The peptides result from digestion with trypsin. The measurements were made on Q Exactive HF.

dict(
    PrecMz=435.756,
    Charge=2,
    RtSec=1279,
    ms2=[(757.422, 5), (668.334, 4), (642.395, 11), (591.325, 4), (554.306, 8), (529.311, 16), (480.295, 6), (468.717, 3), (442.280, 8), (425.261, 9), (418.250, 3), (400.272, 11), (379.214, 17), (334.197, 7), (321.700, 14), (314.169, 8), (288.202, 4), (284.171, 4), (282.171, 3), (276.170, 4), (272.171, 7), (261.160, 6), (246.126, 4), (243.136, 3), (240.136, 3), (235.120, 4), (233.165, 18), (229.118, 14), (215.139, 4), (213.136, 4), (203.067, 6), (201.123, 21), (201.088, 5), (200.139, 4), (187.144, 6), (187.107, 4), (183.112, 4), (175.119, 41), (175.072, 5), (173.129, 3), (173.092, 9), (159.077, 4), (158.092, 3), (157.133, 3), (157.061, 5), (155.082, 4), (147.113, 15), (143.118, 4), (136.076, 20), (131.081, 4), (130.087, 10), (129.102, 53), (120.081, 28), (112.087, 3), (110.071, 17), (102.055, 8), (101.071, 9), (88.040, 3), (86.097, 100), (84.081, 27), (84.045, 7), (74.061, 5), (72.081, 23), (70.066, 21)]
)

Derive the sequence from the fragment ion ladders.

With m/z 435.756 and charge 2+, the precursor has a neutral mass of 869.497 Da.

With water plus a proton (19.018) as the starting point, the y ladder from the C-terminus reads:
y1 175.119: +156.101 = R
y2 272.171: +97.052 = P
y3 400.272: +128.101 = K
y4 529.311: +129.039 = E
y5 642.395: +113.084 = L/I
y6 757.422: +115.027 = D
Gap from the last y ion to MH+: 113.08 = L/I

We match the spectrum to IDIEKPR, calculated mass 869.497 Da. The steps do not tell L from I, so the letters chosen there are not shown by the ladders.

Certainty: very high
Ion assignments:
* 70.066 = imm. P
* 84.045 = imm. E-H2O
* 84.081 = imm. K-NH3
* 86.097 = imm. L/I
* 88.040 = imm. D
* 102.055 = imm. E
* 112.087 = imm. R-NH3
* 158.092 = y1-NH3
* 175.119 = y1
* 201.123 = a2
* 215.139 = internal IE-CO
* 229.118 = b2
* 243.136 = internal IE
* 272.171 = y2
* 321.700 = y5^2+
* 379.214 = y6^2+
* 400.272 = y3
* 529.311 = y4
* 642.395 = y5
* 757.422 = y6